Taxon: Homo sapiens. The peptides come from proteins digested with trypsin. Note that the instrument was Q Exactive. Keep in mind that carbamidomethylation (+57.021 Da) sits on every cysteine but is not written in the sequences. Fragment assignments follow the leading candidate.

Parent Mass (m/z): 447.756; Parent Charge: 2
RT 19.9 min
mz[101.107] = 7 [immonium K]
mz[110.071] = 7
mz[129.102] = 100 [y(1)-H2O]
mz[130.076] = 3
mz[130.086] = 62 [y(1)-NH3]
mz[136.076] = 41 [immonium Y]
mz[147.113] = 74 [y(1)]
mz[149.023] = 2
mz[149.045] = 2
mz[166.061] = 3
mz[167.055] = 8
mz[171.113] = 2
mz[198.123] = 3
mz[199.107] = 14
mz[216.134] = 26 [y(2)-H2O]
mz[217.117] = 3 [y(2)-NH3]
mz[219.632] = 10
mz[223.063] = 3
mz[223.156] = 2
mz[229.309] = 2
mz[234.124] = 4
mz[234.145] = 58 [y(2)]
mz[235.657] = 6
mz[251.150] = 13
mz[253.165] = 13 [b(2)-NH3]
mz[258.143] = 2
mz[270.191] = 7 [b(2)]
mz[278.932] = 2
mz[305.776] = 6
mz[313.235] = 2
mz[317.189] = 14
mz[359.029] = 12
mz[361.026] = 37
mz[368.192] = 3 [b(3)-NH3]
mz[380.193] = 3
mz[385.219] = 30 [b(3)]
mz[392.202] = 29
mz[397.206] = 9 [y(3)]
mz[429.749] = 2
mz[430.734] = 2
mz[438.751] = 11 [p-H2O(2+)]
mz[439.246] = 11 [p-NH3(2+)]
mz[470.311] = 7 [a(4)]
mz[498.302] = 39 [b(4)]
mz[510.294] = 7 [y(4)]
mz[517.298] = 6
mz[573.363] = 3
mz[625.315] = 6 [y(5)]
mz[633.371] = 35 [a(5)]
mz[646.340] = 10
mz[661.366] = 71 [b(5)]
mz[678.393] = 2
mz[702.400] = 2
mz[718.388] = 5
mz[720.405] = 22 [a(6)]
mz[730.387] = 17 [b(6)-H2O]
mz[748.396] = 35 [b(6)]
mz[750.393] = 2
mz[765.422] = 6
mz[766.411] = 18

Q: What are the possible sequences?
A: LRDLYSK, probability 0.99

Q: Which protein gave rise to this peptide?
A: ADAMTS-like protein 1 (ADAMTSL1, Q8N6G6), residues 1092 to 1098; it is shared, with other genes numbering 1.